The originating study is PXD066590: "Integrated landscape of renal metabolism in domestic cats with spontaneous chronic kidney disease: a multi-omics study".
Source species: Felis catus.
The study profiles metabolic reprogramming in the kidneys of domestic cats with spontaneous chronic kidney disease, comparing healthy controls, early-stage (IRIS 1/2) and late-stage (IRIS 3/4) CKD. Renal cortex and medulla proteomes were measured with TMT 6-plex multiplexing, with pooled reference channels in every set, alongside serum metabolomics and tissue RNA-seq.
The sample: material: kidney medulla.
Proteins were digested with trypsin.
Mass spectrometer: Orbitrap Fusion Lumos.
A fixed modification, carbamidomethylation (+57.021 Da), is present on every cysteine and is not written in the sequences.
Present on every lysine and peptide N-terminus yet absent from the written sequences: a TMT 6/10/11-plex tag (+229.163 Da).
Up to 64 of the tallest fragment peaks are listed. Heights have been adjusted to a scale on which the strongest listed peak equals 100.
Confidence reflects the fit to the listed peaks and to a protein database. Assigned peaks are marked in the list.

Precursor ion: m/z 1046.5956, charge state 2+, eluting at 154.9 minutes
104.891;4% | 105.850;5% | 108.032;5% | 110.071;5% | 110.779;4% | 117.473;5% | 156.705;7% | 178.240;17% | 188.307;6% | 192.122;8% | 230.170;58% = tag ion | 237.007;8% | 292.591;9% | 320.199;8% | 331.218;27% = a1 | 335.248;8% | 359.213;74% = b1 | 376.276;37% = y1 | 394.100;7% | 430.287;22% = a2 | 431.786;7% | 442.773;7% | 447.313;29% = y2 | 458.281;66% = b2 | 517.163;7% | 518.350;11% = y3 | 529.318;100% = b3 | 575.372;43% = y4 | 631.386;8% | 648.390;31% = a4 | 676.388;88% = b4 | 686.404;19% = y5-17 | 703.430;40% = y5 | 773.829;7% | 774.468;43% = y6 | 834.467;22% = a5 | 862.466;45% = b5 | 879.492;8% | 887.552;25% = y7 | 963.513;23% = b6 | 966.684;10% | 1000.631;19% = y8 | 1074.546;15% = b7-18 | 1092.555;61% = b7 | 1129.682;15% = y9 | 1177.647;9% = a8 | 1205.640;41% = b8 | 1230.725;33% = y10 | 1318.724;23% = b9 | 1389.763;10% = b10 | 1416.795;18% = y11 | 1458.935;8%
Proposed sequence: EVAFWTELLAQGAAK, probability 0.99
Elemental formula: C92[13C]8H156N20[15N]2O26 | Mass error: -0.2 ppm | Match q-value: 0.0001 | Measured neutral mass: 2091.177 Da | Residues the ladder does not order: none